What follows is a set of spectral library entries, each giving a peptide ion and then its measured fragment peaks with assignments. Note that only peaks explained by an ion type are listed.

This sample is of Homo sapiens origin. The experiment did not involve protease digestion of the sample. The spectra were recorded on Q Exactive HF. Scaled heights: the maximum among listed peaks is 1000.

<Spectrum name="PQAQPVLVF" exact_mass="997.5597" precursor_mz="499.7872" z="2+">
<mz>70.065 72.081 86.097 101.071 120.080 166.085 169.133 185.164 197.128 200.101 213.159 226.118 265.153 310.211 325.185 397.218 425.212 522.263 593.338 604.300 621.333 706.419 734.415</mz>
<intensity>240 1000 460 22 318 375 75 58 31 28 50 123 135 40 17 31 398 41 32 17 196 43 149</intensity>
<annotation>"imm P" "imm V" "imm L/I" "imm Q" "imm F" "y1" "internal PV-28" "internal VL-28" "internal PV" "internal QA" "internal VL" "b2" "y2" "internal PVL" "internal QPV" "a4" "b4" "b5" "a6" "b6-17" "b6" "a7" "b7"</annotation>
</Spectrum>
Posterior probability: 99%

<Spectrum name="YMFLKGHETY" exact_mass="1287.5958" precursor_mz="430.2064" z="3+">
<mz>102.055 104.053 110.072 120.081 136.076 182.081 267.116 283.129 295.110 324.130 452.227 497.756 716.335 734.347 847.426</mz>
<intensity>86 109 38 208 1000 169 146 53 31 46 26 32 23 55 52</intensity>
<annotation>"imm E" "imm M" "imm H" "imm F" "imm Y" "y1" "a2" "y2" "b2" "internal GHE" "internal KGHE" "y8^2+" "y6-18" "y6" "y7"</annotation>
</Spectrum>
Posterior probability: 99%

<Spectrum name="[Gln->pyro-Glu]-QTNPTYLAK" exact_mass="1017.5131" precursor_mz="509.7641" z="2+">
<mz>74.060 84.045 84.081 86.097 87.056 101.071 129.102 130.086 136.075 147.112 185.091 195.076 200.138 213.086 218.149 309.118 327.128 331.232 344.158 346.701 362.170 475.253 494.296 507.218 546.289 595.341 670.282 674.377 692.395</mz>
<intensity>353 469 428 542 1000 98 565 358 430 567 254 353 114 149 593 359 161 387 111 562 241 176 320 230 77 337 67 112 946</intensity>
<annotation>"imm T" "a1" "imm K-17" "imm L/I" "imm N" "imm Q" "y1-18" "y1-17" "imm Y" "y1" "a2" "b2-18" "y2-18" "b2" "y2" "b3-18" "b3" "y3" "internal PTY-18" "y6^2+" "internal PTY" "internal PTYL" "y4" "b5-18" "internal PTYLA" "y5" "b6-18" "y6-18" "y6"</annotation>
</Spectrum>
Posterior probability: 99%